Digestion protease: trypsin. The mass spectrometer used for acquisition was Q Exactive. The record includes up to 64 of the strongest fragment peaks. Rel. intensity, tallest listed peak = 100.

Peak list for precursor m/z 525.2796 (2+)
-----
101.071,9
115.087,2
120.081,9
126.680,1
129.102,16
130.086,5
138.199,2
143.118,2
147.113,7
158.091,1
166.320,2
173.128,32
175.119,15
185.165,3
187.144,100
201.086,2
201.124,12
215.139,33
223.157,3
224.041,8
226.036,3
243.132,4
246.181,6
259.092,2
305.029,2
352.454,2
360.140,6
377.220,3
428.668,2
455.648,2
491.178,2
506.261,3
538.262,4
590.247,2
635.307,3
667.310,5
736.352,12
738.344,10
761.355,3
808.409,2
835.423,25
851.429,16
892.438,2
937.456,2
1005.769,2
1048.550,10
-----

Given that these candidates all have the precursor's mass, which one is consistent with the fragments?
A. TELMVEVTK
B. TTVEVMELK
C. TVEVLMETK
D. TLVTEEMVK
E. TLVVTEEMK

Choice D, TLVTEEMVK. Looking at matched b and y ions, we get 1 for A, 1 for B, 2 for C, 8 for D and 4 for E.

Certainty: very high
Peak labels:
y1-H2O 129.102
y1-NH3 130.086
y1 147.113
int. VT-CO 173.128
a2 187.144
int. VT 201.124
b2 215.139
y2 246.181
int. EE 259.092
int. TEE 360.140
y3 377.220
int. TEEM 491.178
y4 506.261
y5 635.307
y6 736.352
y7 835.423